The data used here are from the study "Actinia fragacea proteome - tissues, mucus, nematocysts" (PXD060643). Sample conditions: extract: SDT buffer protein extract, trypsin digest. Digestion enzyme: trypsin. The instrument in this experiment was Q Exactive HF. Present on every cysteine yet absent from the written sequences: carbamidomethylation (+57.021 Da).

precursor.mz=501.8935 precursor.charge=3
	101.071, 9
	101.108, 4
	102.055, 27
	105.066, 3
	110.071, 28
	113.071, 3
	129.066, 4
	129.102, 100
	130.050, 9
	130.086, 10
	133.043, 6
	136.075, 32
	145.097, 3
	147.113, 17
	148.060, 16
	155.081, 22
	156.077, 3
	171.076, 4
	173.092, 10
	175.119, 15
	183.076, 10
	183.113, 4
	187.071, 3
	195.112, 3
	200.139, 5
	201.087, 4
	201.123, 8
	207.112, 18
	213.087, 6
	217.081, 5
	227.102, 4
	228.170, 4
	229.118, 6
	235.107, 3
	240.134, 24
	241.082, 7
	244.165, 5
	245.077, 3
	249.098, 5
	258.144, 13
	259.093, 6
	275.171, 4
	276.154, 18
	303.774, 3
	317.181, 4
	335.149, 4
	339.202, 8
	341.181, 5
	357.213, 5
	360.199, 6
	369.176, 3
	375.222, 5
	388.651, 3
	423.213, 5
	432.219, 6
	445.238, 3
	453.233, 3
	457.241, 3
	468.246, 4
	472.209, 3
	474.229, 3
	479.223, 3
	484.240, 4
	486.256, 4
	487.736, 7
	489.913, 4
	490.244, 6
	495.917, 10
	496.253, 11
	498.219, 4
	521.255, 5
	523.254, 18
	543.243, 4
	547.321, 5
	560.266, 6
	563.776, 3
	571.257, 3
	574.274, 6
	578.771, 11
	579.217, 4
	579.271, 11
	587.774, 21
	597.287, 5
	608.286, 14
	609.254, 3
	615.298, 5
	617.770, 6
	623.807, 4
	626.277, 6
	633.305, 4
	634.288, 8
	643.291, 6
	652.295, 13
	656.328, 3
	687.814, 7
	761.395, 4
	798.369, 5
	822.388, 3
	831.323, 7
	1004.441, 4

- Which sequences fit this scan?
  EAEEAERQEQER
Chance of being right: 0.99
Could also be: n/a

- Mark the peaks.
  101.071 = Imm-Q | 102.055 = a(1) | 173.092 = a(2) | 175.119 = y(1) | 183.076 = b(2)-H2O | 201.087 = b(2) | 423.213 = y(6)++ | 432.219 = y(3) | 472.209 = b(8)++ | 479.223 = y(7)-NH3++ | 487.736 = y(7)++ | 523.254 = y(8)++ | 578.771 = y(9)-H2O++ | 579.271 = y(9)-H2O++ M+1 | 587.774 = y(9)++ | 643.291 = y(10)-H2O++ | 652.295 = y(10)++ | 687.814 = y(11)++

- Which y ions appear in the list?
  y1, y3, y6, y7, y8, y9, y10 and y11.

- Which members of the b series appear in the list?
  b2 and b8.